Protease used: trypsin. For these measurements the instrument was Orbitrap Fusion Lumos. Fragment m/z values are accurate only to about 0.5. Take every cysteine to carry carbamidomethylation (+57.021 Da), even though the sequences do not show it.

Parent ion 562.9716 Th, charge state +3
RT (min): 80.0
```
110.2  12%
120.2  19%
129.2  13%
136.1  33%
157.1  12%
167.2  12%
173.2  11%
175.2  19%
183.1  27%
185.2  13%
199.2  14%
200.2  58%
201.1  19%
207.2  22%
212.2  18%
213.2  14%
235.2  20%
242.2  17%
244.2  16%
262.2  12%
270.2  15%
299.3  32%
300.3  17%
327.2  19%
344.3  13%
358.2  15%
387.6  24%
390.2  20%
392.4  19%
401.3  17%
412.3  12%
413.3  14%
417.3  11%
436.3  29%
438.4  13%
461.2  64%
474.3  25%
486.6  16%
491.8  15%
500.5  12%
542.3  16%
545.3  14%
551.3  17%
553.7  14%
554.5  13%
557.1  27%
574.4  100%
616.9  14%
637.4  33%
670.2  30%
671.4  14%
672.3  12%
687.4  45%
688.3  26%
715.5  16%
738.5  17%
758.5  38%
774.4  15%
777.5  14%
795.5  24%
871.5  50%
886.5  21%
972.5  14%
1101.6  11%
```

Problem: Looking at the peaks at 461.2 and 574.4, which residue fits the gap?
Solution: They sit 113.2 apart, and that matches leucine or isoleucine (L/I) (residue mass 113.1).

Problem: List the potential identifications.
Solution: QLESETLQAIIAQSR
Match probability: 99%

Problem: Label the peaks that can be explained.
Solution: {"y1-H2O+": 157.1, "y1+": 175.2, "b2+": 242.2, "y2-H2O+": 244.2, "y2+": 262.2, "y6++": 344.3, "y3+": 390.2, "b7-H2O++": 392.4, "b7++": 401.3, "y4+": 461.2, "y9++": 500.5, "y5+": 574.4, "y6+": 687.4, "y7+": 758.5, "y8+": 886.5}